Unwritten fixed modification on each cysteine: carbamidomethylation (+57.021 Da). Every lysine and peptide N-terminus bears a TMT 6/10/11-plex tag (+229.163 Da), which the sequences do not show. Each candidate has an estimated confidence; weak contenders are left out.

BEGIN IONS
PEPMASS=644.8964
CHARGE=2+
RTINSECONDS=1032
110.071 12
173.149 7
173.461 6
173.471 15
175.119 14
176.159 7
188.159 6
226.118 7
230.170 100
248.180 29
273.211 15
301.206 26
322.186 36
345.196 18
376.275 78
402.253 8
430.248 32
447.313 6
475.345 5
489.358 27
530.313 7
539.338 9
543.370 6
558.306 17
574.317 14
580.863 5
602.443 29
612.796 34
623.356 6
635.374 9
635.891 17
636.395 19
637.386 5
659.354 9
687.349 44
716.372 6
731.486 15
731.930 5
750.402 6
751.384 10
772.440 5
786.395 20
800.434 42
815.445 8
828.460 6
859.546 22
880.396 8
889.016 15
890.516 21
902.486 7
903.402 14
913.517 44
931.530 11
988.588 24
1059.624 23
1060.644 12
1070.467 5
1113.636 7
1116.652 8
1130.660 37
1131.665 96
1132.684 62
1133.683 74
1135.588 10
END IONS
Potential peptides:
1. AEQELIK (prob. 0.99)
PTMs: only the fixed ones
Formula: C52[13C]8H103N11[15N]2O17
Calculated monoisotopic mass: 1287.7804 Da
Error: -1.7 ppm
Matched intensity: 44%
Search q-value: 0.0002
From protein: Uncharacterized protein (CTHT_0026470, G0S6J8)
Species: Chaetomium thermophilum
Neutral mass: 1287.778 Da
Order not fixed by the main ion series: none
Fragment matches:
230.170  tag ion
273.211  a_1
301.206  b_1
376.275  y_1
402.253  a_2
430.248  b_2
489.358  y_2
530.313  a_3
558.306  b_3
602.443  y_3
635.891  precursor-H2O++
636.395  precursor-H2O++ iso1
659.354  a_4
687.349  b_4
731.486  y_4
772.440  a_5
800.434  b_5
859.546  y_5
913.517  b_6
988.588  y_6

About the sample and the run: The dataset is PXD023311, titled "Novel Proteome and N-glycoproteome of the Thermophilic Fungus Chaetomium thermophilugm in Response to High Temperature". Source organism: Thermochaetoides thermophila. Experimental condition: strain: CGMCC 3.17990; material: mycelium; medium: CCM medium; time: 3 days growth; temperature: 30, 50 and 55 °C mixed in one TMT set; fraction: 9. The proteins were cleaved with trypsin. These are HCD spectra acquired on Q Exactive Plus.